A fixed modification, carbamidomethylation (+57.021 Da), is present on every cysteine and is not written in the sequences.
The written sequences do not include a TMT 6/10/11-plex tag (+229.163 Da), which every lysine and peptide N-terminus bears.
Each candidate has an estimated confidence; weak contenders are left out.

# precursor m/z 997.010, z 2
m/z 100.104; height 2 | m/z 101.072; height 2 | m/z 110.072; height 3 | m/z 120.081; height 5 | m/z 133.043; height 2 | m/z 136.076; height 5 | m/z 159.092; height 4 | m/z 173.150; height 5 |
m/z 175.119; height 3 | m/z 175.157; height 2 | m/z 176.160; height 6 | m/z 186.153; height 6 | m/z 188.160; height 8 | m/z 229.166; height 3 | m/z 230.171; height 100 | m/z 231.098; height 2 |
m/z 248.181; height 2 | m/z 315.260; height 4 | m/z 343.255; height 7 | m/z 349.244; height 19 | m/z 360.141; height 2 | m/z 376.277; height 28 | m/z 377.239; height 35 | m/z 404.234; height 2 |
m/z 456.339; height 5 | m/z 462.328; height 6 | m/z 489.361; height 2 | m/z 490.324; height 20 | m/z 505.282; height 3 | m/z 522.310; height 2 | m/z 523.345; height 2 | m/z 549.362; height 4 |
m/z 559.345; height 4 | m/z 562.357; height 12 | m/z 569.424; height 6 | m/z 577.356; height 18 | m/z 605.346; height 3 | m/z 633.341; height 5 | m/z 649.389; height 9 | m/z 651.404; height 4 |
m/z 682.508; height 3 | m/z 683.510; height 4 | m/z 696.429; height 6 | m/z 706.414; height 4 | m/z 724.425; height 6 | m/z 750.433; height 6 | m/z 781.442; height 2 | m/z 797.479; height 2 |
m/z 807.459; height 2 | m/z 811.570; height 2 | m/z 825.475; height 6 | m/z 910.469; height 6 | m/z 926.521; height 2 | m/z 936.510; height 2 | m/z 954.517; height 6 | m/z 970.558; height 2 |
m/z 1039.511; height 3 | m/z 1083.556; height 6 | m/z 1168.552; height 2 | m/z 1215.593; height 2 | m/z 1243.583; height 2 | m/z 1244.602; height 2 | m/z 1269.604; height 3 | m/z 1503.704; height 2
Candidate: FLSFTEECTSWK
Estimated probability: 0.90
Competing matches: nothing close
Formula: C86[13C]8H139N17[15N]2O26S | Cleavages seen: 11 of 11 | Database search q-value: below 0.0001 | Organism: Mus musculus | Order not shown by the fragments: none
Assignments:
| m/z | ion |
|---|---|
| 376.277 | y1 |
| 562.357 | y2 |
| 649.389 | y3 |
| 750.433 | y4 |
| 910.469 | y5 |
| 1039.511 | y6 |
| 1168.552 | y7 |
| 1269.604 | y8 |
| 1503.704 | y10 |
| 377.239 | b1 |
| 490.324 | b2 |
| 577.356 | b3 |
| 724.425 | b4 |
| 825.475 | b5 |
| 954.517 | b6 |
| 1083.556 | b7 |
| 1243.583 | b8 |
| 559.345 | b3-H2O |
| 706.414 | b4-H2O |
| 807.459 | b5-H2O |
| 936.510 | b6-H2O |
| 349.244 | a1 |
| 462.328 | a2 |
| 549.362 | a3 |
| 696.429 | a4 |
| 797.479 | a5 |
| 926.521 | a6 |
| 1215.593 | a8 |
| 231.098 | internal TE |
| 360.141 | internal TEE |
| 120.081 | imm. F |
| 133.043 | imm. C(cam) |
| 159.092 | imm. W |
| 230.171 | whole tag |

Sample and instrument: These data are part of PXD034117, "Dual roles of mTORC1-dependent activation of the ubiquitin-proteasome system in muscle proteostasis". The sample was taken from Mus musculus. Sample conditions: material: skeletal muscle. Proteins were proteolysed with trypsin. Mass spectrometer: Q Exactive HF.